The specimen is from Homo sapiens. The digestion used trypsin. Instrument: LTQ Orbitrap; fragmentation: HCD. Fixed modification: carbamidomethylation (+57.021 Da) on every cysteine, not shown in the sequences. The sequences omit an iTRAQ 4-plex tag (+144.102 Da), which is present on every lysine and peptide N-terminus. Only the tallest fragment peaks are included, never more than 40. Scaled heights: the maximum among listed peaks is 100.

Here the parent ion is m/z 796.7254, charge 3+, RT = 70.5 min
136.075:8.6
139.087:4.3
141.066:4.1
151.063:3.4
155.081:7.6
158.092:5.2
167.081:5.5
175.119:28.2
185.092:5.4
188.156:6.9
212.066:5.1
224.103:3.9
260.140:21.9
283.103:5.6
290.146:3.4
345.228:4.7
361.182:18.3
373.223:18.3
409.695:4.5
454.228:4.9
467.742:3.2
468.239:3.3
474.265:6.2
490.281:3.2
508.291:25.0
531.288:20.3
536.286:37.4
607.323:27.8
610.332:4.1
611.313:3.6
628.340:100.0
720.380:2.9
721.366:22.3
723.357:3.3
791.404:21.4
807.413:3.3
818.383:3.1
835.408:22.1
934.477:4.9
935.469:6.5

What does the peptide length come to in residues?
The peptide is 21 residues long.

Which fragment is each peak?
175.119,y1 +R
290.146,y2 +D
361.182,y3 +A
474.265,y4 +I
531.288,y5 +G
628.340,y6 +P
791.404,y7 +Y
260.140,b1 +D
373.223,b2 +L
536.286,b3 +Y
607.323,b4 +A
721.366,b5 +N
835.408,b6 +N
934.477,b7 +V
158.092,y1-NH3
610.332,y6-H2O
611.313,y6-NH3
818.383,b6-NH3
345.228,a2
508.291,a3
807.413,a6
155.081,int. PG
454.228,int. PGIAD
136.075,Y immonium

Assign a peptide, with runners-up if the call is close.
DLYANNVLSGGTTM[+15.9949]YPGIADR, probability 99%

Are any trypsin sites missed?
Missed cleavages: none.

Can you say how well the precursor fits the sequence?
The theoretical value, m/z 796.7256, yields a relative error of -0.2 ppm.

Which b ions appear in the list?
b1, b2, b3, b4, b5, b6 and b7.

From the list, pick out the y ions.
y1, y2, y3, y4, y5, y6 and y7.